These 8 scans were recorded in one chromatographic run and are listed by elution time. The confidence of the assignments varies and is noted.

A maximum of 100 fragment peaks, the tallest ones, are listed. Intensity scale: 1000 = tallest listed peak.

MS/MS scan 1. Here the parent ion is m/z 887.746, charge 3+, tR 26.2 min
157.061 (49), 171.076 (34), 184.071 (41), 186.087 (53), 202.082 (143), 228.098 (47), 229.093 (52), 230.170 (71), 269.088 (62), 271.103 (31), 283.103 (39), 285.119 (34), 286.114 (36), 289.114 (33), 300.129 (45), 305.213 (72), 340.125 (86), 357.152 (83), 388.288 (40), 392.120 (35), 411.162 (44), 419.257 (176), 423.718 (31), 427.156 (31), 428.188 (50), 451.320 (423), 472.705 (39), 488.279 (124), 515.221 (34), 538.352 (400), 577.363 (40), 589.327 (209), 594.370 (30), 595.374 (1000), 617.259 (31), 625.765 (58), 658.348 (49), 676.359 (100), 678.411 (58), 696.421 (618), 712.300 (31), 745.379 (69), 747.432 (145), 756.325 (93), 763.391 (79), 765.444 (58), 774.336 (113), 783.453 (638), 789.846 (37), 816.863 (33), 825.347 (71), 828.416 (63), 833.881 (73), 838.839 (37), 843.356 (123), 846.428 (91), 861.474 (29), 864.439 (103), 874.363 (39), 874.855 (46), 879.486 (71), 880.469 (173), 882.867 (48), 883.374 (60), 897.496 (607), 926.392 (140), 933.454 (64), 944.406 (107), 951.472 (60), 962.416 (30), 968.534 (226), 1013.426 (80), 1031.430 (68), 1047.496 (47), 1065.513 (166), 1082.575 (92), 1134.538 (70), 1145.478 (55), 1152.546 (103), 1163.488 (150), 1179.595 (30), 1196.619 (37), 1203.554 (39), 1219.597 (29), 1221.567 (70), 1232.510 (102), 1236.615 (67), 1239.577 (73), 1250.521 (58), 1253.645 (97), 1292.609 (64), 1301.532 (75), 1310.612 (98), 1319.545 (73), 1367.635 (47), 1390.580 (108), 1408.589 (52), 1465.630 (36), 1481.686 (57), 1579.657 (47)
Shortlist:
1) [TMTpro]-NS[Phospho]TSSTSNSSAGNNANSTGSK[TMTpro] (very likely)
2) [TMTpro]-NST[Phospho]SSTSNSSAGNNANSTGSK[TMTpro] (long shot)
Positional isomers that this scan does not fully resolve.
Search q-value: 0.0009; Order not fixed by the main ion series: S2-S4, S5-T6, S7-N8, S10-A11
Peaks accounted for, taking the likeliest candidate:
| m/z | ion |
|---|---|
| 451.320 | y1 |
| 538.352 | y2 |
| 595.374 | y3 |
| 696.421 | y4 |
| 783.453 | y5 |
| 897.496 | y6 |
| 968.534 | y7 |
| 1082.575 | y8 |
| 1196.619 | y9 |
| 1253.645 | y10 |
| 419.257 | b1 |
| 774.336 | b4 |
| 962.416 | b6 |
| 1163.488 | b8 |
| 1250.521 | b9 |
| 1408.589 | b11 |
| 1579.657 | b13 |
| 577.363 | y3-18 |
| 678.411 | y4-18 |
| 765.444 | y5-18 |
| 879.486 | y6-18 |
| 880.469 | y6-17 |
| 1179.595 | y9-17 |
| 1236.615 | y10-17 |
| 488.279 | b2-98 |
| 589.327 | b3-98 |
| 676.359 | b4-98 |
| 756.325 | b4-18 |
| 763.391 | b5-98 |
| 843.356 | b5-18 |
| 864.439 | b6-98 |
| 944.406 | b6-18 |
| 951.472 | b7-98 |
| 1031.430 | b7-18 |
| 1065.513 | b8-98 |
| 1145.478 | b8-18 |
| 1152.546 | b9-98 |
| 1232.510 | b9-18 |
| 1239.577 | b10-98 |
| 1319.545 | b10-18 |
| 1310.612 | b11-98 |
| 1390.580 | b11-18 |
| 1367.635 | b12-98 |
| 1481.686 | b13-98 |
| 184.071 | SN-18 internal |
| 186.087 | NA internal |
| 202.082 | SN internal |
| 229.093 | NN internal |
| 271.103 | SNS-18 internal |
| 286.114 | GNN internal |
| 289.114 | SNS internal |
| 300.129 | NNA internal |
| 357.152 | AGNN internal |
| 305.213 | intact tag |

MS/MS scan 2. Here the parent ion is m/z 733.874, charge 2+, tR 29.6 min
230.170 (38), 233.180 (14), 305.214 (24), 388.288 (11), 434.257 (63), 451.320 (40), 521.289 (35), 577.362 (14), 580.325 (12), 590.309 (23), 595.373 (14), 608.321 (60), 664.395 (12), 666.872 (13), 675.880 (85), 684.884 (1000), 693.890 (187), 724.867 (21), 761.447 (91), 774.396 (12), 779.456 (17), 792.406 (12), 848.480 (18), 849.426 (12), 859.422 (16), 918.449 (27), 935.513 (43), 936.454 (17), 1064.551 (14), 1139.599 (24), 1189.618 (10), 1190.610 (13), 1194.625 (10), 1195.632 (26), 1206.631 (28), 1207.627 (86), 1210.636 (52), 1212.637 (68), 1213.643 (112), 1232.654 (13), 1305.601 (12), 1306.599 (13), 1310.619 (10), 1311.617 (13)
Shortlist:
1) [TMTpro]-ESSPSGS[Phospho]K[TMTpro] (very likely)
2) [TMTpro]-ESSPS[Phospho]GSK[TMTpro] (long shot)
Positional isomers that this scan does not fully resolve.
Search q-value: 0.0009; Order not fixed by the main ion series: P4-S5
Peaks accounted for, taking the likeliest candidate:
| m/z | ion |
|---|---|
| 451.320 | y1 |
| 859.422 | y5 |
| 434.257 | b1 |
| 521.289 | b2 |
| 608.321 | b3 |
| 792.406 | b5 |
| 849.426 | b6 |
| 577.362 | y3-98 |
| 664.395 | y4-98 |
| 761.447 | y5-98 |
| 848.480 | y6-98 |
| 935.513 | y7-98 |
| 590.309 | b3-18 |
| 774.396 | b5-18 |
| 918.449 | b7-98 |
| 580.325 | a3 |
| 684.884 | p-98(2+) |
| 724.867 | p-18(2+) |
| 305.214 | intact tag |

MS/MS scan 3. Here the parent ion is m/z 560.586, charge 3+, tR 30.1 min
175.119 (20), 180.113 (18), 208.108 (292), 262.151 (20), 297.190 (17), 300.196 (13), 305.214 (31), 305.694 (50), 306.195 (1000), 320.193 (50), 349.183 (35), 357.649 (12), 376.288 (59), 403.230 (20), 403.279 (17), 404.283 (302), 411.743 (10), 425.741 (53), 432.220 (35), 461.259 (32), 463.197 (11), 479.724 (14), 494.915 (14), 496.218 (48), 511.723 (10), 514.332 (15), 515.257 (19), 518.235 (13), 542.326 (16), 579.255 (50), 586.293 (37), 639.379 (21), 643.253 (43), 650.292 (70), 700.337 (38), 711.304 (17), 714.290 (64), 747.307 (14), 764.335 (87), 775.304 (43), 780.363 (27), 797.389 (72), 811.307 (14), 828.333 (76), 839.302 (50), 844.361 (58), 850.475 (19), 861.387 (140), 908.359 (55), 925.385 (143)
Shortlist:
1) [TMTpro]-VSS[Phospho]PPNAM[Oxidation]M[Oxidation]SSR (likely)
2) [TMTpro]-VS[Phospho]SPPNAM[Oxidation]M[Oxidation]SSR (long shot)
Positional isomers that this scan does not fully resolve.
Peaks accounted for, taking the likeliest candidate:
| m/z | ion |
|---|---|
| 175.119 | y1 |
| 262.151 | y2 |
| 349.183 | y3 |
| 496.218 | y4 |
| 643.253 | y5 |
| 714.290 | y6 |
| 357.649 | y6(2+) |
| 828.333 | y7 |
| 925.385 | y8 |
| 463.197 | y8(2+) |
| 511.723 | y9(2+) |
| 404.283 | b1 |
| 432.220 | y4-64 |
| 579.255 | y5-64 |
| 650.292 | y6-64 |
| 764.335 | y7-64 |
| 811.307 | y7-17 |
| 861.387 | y8-64 |
| 908.359 | y8-17 |
| 479.724 | y9-64(2+) |
| 376.288 | a1 |
| 305.214 | intact tag |

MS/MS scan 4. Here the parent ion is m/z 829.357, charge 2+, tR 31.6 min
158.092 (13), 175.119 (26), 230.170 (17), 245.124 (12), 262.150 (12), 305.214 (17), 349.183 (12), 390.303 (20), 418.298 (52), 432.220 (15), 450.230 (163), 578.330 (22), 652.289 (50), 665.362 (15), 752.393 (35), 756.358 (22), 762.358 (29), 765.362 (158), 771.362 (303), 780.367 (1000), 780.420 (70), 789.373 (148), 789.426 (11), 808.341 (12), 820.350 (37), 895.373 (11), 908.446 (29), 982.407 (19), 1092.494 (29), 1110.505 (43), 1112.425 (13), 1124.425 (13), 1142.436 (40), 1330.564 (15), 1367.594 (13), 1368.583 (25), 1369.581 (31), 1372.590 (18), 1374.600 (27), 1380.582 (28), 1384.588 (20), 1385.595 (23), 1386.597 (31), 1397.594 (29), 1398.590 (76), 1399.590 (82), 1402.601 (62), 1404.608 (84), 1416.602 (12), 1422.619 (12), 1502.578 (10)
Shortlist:
1) [TMTpro]-LC[Carbamidomethyl]SSSS[Phospho]SDTSSR (toss-up)
2) [TMTpro]-LC[Carbamidomethyl]SSS[Phospho]SSDTSSR (toss-up)
Positional isomers that this scan does not fully resolve.
Peaks accounted for, taking the likeliest candidate:
| m/z | ion |
|---|---|
| 175.119 | y1 |
| 262.150 | y2 |
| 349.183 | y3 |
| 450.230 | y4 |
| 652.289 | y6 |
| 418.298 | b1 |
| 578.330 | b2 |
| 665.362 | b3 |
| 752.393 | b4 |
| 158.092 | y1-17 |
| 245.124 | y2-17 |
| 432.220 | y4-18 |
| 808.341 | y8-98 |
| 895.373 | y9-98 |
| 982.407 | y10-98 |
| 1142.436 | y11-98 |
| 908.446 | b6-98 |
| 1110.505 | b8-98 |
| 390.303 | a1 |
| 780.367 | p-98(2+) |
| 820.350 | p-18(2+) |
| 305.214 | intact tag |

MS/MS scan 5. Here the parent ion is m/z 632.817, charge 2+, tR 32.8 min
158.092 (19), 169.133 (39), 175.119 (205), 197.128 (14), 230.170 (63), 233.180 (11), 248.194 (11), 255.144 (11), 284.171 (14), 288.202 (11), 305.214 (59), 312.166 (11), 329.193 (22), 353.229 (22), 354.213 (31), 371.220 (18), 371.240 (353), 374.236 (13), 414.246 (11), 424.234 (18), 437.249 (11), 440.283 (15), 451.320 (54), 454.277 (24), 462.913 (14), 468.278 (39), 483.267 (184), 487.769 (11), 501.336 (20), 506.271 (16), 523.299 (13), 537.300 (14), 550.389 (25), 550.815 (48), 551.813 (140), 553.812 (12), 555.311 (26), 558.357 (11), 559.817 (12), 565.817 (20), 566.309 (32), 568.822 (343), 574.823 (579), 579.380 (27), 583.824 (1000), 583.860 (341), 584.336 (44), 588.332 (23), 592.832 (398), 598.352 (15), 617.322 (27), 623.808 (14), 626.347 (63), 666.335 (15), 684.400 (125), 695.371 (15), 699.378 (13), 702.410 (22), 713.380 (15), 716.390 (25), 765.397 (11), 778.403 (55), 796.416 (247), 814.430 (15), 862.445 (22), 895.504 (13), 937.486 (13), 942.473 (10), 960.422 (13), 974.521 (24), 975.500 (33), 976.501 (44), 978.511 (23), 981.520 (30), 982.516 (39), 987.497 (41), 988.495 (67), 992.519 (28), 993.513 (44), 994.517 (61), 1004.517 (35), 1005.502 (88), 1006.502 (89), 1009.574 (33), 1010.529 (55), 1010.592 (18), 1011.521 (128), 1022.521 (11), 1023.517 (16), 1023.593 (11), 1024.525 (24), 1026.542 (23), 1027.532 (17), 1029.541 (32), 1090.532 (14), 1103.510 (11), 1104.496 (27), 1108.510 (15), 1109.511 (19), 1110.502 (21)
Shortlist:
1) [TMTpro]-YSAST[Phospho]PVR (near certain)
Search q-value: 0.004; Order not fixed by the main ion series: P6-V7
Peaks accounted for:
| m/z | ion |
|---|---|
| 175.119 | y1 |
| 371.240 | y3 |
| 468.278 | b1 |
| 555.311 | b2 |
| 626.347 | b3 |
| 713.380 | b4 |
| 158.092 | y1-17 |
| 353.229 | y3-18 |
| 354.213 | y3-17 |
| 454.277 | y4-98 |
| 699.378 | y7-98 |
| 537.300 | b2-18 |
| 695.371 | b4-18 |
| 796.416 | b5-98 |
| 440.283 | a1 |
| 598.352 | a3 |
| 583.824 | p-98(2+) |
| 623.808 | p-18(2+) |
| 305.214 | intact tag |

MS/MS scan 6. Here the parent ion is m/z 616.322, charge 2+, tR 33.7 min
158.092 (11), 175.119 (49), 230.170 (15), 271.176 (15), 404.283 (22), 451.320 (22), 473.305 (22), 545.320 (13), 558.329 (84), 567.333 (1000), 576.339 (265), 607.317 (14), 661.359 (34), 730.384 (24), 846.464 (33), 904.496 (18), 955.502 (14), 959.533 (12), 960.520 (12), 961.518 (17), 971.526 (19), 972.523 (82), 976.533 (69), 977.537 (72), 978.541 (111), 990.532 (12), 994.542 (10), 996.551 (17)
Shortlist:
1) [TMTpro]-VS[Phospho]TSGQIR (very likely)
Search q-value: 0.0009; Order not fixed by the main ion series: T3-I7
Peaks accounted for:
| m/z | ion |
|---|---|
| 175.119 | y1 |
| 661.359 | y6 |
| 404.283 | b1 |
| 158.092 | y1-17 |
| 271.176 | y2-17 |
| 730.384 | y7-98 |
| 473.305 | b2-98 |
| 846.464 | b6-98 |
| 959.533 | b7-98 |
| 567.333 | p-98(2+) |
| 607.317 | p-18(2+) |

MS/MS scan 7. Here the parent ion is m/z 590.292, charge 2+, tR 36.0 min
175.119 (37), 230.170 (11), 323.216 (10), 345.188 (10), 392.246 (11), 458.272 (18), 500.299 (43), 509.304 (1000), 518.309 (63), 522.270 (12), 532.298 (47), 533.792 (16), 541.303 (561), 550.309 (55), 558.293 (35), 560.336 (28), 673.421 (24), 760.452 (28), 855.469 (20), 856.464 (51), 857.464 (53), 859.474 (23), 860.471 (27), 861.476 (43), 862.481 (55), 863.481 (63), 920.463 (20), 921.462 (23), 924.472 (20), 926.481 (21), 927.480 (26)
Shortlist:
1) [TMTpro]-SVS[Phospho]LSM[Oxidation]R (very likely)
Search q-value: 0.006; Order not fixed by the main ion series: V2-S3, L4-M6
Peaks accounted for:
| m/z | ion |
|---|---|
| 175.119 | y1 |
| 522.270 | y4 |
| 392.246 | b1 |
| 345.188 | y3-64 |
| 458.272 | y4-64 |
| 560.336 | b3-98 |
| 673.421 | b4-98 |
| 760.452 | b5-98 |
| 541.303 | p-98(2+) |
| 558.293 | p-64(2+) |

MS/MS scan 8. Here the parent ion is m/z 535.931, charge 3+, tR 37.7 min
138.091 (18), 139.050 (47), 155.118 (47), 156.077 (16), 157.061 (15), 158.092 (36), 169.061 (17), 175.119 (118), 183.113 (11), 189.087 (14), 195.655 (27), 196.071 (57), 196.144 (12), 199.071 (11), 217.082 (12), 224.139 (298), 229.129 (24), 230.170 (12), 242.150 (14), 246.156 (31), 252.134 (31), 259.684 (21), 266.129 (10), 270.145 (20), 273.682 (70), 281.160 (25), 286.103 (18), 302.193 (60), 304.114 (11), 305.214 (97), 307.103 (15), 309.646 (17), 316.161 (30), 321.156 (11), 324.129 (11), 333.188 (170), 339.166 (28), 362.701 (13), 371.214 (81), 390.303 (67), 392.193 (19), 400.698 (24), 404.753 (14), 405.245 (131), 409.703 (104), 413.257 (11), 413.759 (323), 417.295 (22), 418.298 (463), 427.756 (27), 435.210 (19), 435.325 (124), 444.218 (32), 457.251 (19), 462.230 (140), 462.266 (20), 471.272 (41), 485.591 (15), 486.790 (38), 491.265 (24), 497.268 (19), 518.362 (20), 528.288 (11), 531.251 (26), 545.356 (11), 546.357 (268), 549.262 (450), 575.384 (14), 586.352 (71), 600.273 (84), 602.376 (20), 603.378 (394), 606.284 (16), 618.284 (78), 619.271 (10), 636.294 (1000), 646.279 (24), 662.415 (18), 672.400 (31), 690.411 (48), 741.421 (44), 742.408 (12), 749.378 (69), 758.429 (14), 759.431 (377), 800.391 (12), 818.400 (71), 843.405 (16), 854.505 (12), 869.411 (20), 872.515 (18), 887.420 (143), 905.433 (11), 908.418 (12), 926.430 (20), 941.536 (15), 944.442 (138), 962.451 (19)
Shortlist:
1) [TMTpro]-LQGSS[Phospho]LSSESAR (near certain)
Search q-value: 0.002; Order not fixed by the main ion series: none
Peaks accounted for:
| m/z | ion |
|---|---|
| 175.119 | y1 |
| 246.156 | y2 |
| 333.188 | y3 |
| 462.230 | y4 |
| 549.262 | y5 |
| 636.294 | y6 |
| 749.378 | y7 |
| 418.298 | b1 |
| 546.357 | b2 |
| 603.378 | b3 |
| 690.411 | b4 |
| 158.092 | y1-17 |
| 229.129 | y2-17 |
| 316.161 | y3-17 |
| 444.218 | y4-18 |
| 531.251 | y5-18 |
| 266.129 | y5-18(2+) |
| 618.284 | y6-18 |
| 619.271 | y6-17 |
| 309.646 | y6-18(2+) |
| 818.400 | y8-98 |
| 409.703 | y8-98(2+) |
| 905.433 | y9-98 |
| 962.451 | y10-98 |
| 586.352 | b3-17 |
| 672.400 | b4-18 |
| 759.431 | b5-98 |
| 872.515 | b6-98 |
| 390.303 | a1 |
| 518.362 | a2 |
| 575.384 | a3 |
| 662.415 | a4 |
| 189.087 | SE-28 internal |
| 199.071 | SE-18 internal |
| 217.082 | SE internal |
| 286.103 | SSE-18 internal |
| 304.114 | SSE internal |
| 305.214 | intact tag |

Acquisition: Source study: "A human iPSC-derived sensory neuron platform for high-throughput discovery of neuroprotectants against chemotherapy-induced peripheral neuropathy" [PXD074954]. The sample derives from Homo sapiens. Digestion of the proteins employed trypsin. Instrument used: Orbitrap Ascend. Fragmentation used: HCD.